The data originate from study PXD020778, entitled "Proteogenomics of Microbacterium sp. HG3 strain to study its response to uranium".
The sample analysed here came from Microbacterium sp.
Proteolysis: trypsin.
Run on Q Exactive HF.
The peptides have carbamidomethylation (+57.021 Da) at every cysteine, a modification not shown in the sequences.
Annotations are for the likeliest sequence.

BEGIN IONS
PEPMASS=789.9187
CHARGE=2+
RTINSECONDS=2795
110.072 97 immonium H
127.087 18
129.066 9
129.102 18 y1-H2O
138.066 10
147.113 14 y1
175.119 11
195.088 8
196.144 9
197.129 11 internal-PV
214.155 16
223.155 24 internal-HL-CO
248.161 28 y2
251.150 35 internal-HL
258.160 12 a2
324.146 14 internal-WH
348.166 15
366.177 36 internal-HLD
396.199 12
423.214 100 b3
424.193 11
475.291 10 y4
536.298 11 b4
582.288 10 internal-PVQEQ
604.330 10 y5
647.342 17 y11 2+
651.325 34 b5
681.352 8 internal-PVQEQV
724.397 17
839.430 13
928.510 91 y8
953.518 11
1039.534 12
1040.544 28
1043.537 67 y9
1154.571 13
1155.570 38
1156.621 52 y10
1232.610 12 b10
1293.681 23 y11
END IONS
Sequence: VWHLDPVQEQVTK, 0.99
Molecular formula: C72H111N19O21; Monoisotopic mass: 1577.8202 Da; Mass error: +1.7 ppm; Intensity explained: 75%; Backbone bonds with an ion: 9 of 12; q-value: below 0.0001